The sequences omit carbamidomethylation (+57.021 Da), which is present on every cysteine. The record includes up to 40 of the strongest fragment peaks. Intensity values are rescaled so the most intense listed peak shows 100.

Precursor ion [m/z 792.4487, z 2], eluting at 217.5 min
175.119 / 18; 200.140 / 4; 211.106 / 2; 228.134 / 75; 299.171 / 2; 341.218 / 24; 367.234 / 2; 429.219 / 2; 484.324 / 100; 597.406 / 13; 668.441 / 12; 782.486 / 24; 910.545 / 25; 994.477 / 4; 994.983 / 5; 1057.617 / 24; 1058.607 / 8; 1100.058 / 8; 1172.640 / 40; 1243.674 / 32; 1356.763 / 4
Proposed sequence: LNLADFQNAIPVIR
Confidence: 99%
Molecular formula: C72H118N20O20
Mass error: -0.2 ppm
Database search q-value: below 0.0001
From protein: DNA helicase-related protein (PP_3691, Q88GN0)
Organism: Pseudomonas putida
Order taken from the database: L1-N2, P11-I13
Fragment ions: 175.119 [y1 +R], 484.324 [y4 +PVI], 597.406 [y5 +I], 668.441 [y6 +A], 782.486 [y7 +N], 910.545 [y8 +Q], 1057.617 [y9 +F], 1172.640 [y10 +D], 1243.674 [y11 +A], 1356.763 [y12 +L], 228.134 [b2 +LN], 341.218 [b3 +L], 211.106 [b2-NH3], 200.140 [a2], 299.171 [NLA internal]

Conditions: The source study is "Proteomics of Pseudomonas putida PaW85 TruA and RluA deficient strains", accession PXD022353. The biological source of the sample is Pseudomonas putida KT2440. Conditions of this sample: strain: PaW85 (KT2440 isogenic); material: whole cells; genotype: rluA deletion; medium: M9 glucose + casamino acids; time: mid-log phase. Cleavage enzyme: trypsin. The peptides were measured on LTQ Orbitrap XL.